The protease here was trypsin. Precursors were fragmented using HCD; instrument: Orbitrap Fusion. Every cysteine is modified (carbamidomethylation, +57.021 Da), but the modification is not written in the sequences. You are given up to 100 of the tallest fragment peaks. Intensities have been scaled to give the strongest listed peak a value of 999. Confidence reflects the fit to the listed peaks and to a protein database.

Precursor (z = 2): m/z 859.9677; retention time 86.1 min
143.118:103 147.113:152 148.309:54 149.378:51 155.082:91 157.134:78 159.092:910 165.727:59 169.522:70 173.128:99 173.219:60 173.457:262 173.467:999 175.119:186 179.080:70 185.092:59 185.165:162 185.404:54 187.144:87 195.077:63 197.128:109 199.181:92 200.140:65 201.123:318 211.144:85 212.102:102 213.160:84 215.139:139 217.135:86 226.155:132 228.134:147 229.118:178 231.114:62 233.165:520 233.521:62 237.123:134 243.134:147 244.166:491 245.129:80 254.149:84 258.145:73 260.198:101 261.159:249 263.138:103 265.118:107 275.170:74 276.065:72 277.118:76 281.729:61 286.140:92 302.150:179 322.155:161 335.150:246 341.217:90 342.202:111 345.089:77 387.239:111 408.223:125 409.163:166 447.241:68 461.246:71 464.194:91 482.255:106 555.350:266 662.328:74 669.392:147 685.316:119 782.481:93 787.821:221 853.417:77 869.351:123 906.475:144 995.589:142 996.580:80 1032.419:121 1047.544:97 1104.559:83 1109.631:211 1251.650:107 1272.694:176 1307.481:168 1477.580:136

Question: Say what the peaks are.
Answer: 147.113 [y1], 159.092 [imm(W)], 226.155 [y2-18], 233.165 [a2], 244.166 [y2], 261.159 [b2], 447.241 [b3], 464.194 [WYN internal], 555.350 [y5], 669.392 [y6], 782.481 [y7], 995.589 [y9], 1109.631 [y10], 1272.694 [y11]

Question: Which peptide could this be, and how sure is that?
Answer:
- FIWYNNVINPTLPK (very strong)

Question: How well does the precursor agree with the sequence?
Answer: We calculate m/z 859.9669, so the error is +1.0 ppm.

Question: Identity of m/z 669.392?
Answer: That peak, m/z 669.392, is y6: the last 6 residues (NPTLPK), charge 1+.

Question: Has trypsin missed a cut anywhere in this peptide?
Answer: No, none.